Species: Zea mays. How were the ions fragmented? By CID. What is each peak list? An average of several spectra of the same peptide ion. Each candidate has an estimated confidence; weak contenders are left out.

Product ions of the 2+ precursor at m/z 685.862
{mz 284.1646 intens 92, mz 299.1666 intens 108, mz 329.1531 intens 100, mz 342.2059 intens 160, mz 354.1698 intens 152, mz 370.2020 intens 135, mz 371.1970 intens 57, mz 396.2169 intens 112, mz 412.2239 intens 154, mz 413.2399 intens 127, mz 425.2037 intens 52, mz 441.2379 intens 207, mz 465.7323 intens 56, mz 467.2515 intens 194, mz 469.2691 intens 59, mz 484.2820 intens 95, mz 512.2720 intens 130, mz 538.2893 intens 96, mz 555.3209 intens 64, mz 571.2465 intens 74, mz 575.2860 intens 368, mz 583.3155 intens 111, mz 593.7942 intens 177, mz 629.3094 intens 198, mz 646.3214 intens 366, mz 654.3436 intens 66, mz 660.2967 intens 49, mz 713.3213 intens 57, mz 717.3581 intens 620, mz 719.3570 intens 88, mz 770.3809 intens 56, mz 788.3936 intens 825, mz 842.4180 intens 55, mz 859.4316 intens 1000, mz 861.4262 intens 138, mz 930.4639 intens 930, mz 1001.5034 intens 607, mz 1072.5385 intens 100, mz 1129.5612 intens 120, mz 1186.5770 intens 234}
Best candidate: LAGGAAAAAAAYGAHK
Estimated probability: 99%
Modifications: none | Cleavages seen: 13 of 15 | Order not shown by the fragments: G13-A14, H15-K16
Peak annotations:
{mz 284.1646 intens 92 (y2), mz 299.1666 intens 108 (b4), mz 329.1531 intens 100 (n/a), mz 342.2059 intens 160 (a5), mz 354.1698 intens 152 (n/a), mz 370.2020 intens 135 (b5), mz 371.1970 intens 57 (n/a), mz 396.2169 intens 112 (n/a), mz 412.2239 intens 154 (y4), mz 413.2399 intens 127 (a6), mz 425.2037 intens 52 (n/a), mz 441.2379 intens 207 (b6), mz 465.7323 intens 56 (y10++), mz 467.2515 intens 194 (n/a), mz 469.2691 intens 59 (n/a), mz 484.2820 intens 95 (a7), mz 512.2720 intens 130 (b7), mz 538.2893 intens 96 (n/a), mz 555.3209 intens 64 (a8), mz 571.2465 intens 74 (n/a), mz 575.2860 intens 368 (y5), mz 583.3155 intens 111 (b8), mz 593.7942 intens 177 (y14++), mz 629.3094 intens 198 (y15++), mz 646.3214 intens 366 (y6), mz 654.3436 intens 66 (b9), mz 660.2967 intens 49 (n/a), mz 713.3213 intens 57 (n/a), mz 717.3581 intens 620 (y7), mz 719.3570 intens 88 (n/a), mz 770.3809 intens 56 (n/a), mz 788.3936 intens 825 (y8), mz 842.4180 intens 55 (n/a), mz 859.4316 intens 1000 (y9), mz 861.4262 intens 138 (n/a), mz 930.4639 intens 930 (y10), mz 1001.5034 intens 607 (y11), mz 1072.5385 intens 100 (y12), mz 1129.5612 intens 120 (y13), mz 1186.5770 intens 234 (y14)}